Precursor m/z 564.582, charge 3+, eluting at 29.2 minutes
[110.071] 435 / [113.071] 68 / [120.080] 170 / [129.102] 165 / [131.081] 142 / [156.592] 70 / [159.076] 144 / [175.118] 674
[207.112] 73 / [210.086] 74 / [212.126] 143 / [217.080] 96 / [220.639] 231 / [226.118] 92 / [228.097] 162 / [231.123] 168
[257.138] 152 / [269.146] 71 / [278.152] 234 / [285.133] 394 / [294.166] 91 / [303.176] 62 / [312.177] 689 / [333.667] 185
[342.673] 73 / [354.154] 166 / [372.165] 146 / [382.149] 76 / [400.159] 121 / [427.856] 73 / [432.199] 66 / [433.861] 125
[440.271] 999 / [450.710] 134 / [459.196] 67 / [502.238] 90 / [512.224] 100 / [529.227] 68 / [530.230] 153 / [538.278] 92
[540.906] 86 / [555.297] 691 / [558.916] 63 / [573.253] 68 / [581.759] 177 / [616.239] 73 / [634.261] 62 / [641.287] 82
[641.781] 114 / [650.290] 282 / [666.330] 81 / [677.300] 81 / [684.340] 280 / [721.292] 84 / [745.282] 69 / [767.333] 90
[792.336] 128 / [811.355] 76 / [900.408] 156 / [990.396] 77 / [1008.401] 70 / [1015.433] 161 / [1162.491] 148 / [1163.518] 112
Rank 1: ASSFHFDSEEN[Deamidated]KHR
Confidence: secure, 99%
Modifications: deamidation on N11; Theoretical neutral mass: 1690.7336 Da; Bond coverage: 11 of 13; Protein: Transmembrane 4 L6 family member 20 (TM4SF20, Q53R12); Residues: 172-185; Precursor neutral mass: 1690.724 Da
Identified fragments: 440.271 y3, 555.297 y4, 312.177 y2, 175.118 y1, 110.071 imm. H, 285.133 int. FH, 650.290 y10++, 684.340 y5, 278.152 y4++, 220.639 y3++, 333.667 y5-H2O++, 581.759 y9++, 120.080 imm. F, 354.154 int. SFH-H2O, 228.097 b3-H2O, 1015.433 y8, 900.408 y7, 530.230 b5, 257.138 int. FH-CO, 372.165 int. SFH, 159.076 b2, 212.126 y3-NH3++, 131.081 a2, 450.710 y7++, 400.159 int. HFD, 512.224 b5-H2O, 217.080 int. SE, 294.166 y2-H2O, 767.333 y12++, 502.238 a5, 540.906 y13+++, 641.287 y10-H2O++, 677.300 b6, 666.330 y5-H2O, 990.396 b9-H2O, 342.673 y5++, 156.592 y2++, 1008.401 b9, 459.196 int. SSFH, 432.199 int. FHF

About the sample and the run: Species: Homo sapiens. Proteolysis was carried out with trypsin. For these spectra the fragmentation method was HCD.